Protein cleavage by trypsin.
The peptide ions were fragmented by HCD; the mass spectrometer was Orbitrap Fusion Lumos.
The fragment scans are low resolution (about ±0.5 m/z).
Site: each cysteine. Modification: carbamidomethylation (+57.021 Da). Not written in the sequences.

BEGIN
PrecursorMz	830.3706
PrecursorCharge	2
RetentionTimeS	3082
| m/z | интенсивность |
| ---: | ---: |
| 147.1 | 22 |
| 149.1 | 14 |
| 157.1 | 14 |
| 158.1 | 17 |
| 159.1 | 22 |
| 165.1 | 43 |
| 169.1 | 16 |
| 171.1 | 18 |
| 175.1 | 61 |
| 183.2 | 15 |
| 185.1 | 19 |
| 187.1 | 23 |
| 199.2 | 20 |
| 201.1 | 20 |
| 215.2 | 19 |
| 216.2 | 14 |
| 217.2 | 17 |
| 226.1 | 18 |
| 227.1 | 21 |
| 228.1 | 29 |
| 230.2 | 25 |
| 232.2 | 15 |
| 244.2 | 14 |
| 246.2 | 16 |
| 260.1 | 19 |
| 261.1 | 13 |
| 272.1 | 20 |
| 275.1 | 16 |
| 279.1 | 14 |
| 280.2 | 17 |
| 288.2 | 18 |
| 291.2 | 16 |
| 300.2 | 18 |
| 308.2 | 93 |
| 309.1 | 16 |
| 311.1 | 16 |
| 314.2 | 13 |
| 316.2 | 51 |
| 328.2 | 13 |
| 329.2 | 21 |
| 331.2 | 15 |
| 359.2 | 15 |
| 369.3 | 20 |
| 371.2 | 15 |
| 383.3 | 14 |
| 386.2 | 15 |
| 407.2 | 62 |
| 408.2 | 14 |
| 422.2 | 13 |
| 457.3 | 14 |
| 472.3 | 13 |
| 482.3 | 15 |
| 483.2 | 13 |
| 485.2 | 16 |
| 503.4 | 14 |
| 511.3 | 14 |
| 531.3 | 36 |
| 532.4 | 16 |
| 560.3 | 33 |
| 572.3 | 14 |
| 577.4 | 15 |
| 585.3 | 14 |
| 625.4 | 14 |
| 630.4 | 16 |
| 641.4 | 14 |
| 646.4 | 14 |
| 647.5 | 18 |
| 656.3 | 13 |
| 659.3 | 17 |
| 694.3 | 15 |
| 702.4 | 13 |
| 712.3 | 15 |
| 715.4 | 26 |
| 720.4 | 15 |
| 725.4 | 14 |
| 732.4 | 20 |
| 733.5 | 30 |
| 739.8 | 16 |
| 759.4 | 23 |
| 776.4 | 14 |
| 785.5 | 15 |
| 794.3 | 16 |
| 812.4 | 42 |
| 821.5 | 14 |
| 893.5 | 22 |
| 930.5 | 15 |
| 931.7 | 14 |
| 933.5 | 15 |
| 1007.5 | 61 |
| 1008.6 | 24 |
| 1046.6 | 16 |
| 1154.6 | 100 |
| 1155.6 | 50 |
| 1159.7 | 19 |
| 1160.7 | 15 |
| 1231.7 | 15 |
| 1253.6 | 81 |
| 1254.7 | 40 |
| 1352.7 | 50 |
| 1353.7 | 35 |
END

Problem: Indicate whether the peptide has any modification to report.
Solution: No.

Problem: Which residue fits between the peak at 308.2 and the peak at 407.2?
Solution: It works out to 99.0, which fits valine (V) (residue mass 99.1).

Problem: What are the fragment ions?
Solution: 175.1 -> y1, 531.3 -> y4, 646.4 -> y5, 733.5 -> y6, 893.5 -> y7, 1007.5 -> y8, 1154.6 -> y9, 1253.6 -> y10, 1352.7 -> y11, 308.2 -> b2, 407.2 -> b3, 158.1 -> y1-NH3, 715.4 -> y6-H2O, 280.2 -> a2, 625.4 -> a5, 821.5 -> precursor-H2O(2+), 408.2 -> b3 M+1, 532.4 -> y4 M+1, 1008.6 -> y8 M+1, 1155.6 -> y9 M+1, 1254.7 -> y10 M+1, 1353.7 -> y11 M+1

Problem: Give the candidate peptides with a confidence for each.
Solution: FCVVFNCSDQLDR
Estimated confidence: 0.99